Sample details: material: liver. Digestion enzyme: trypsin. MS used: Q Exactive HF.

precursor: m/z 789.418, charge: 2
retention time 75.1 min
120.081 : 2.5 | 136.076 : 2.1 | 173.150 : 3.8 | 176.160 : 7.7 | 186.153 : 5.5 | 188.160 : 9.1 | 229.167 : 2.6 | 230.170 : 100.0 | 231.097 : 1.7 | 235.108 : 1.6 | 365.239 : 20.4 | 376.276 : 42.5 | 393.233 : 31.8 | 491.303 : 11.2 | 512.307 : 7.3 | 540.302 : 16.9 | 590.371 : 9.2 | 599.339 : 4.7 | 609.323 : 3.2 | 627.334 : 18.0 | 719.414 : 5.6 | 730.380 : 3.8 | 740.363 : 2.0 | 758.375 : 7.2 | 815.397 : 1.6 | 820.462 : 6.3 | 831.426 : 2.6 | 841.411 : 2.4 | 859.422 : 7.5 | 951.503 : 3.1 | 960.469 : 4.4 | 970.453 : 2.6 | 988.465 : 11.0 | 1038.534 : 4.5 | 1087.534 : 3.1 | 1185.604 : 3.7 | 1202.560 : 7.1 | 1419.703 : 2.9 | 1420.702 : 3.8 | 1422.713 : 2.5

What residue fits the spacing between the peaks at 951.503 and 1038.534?
The peaks are 87.031 apart, matching serine (S) with residue mass 87.032.

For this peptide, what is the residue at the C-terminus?
K = lysine.

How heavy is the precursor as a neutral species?
1576.821 Da; that is (m/z − 1.00728) times 2.

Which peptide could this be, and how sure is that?
(+229.16)-YFSMTEVDK(+229.16)
Estimated probability: 0.99
Other contenders: none

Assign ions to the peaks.
m/z 120.081: immonium F
m/z 136.076: immonium Y
m/z 230.170: tag ion
m/z 231.097: int(TE)
m/z 235.108: int(FS)
m/z 365.239: a1
m/z 376.276: y1
m/z 393.233: b1
m/z 491.303: y2
m/z 512.307: a2
m/z 540.302: b2
m/z 590.371: y3
m/z 599.339: a3
m/z 609.323: b3-18
m/z 627.334: b3
m/z 719.414: y4
m/z 730.380: a4
m/z 740.363: b4-18
m/z 758.375: b4
m/z 820.462: y5
m/z 831.426: a5
m/z 841.411: b5-18
m/z 859.422: b5
m/z 951.503: y6
m/z 960.469: a6
m/z 970.453: b6-18
m/z 988.465: b6
m/z 1038.534: y7
m/z 1087.534: b7
m/z 1185.604: y8
m/z 1202.560: b8

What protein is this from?
Arginase-1 (Arg1, Q61176), residues 197 to 205.

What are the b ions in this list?
b1, b2, b3, b4, b5, b6, b7 and b8.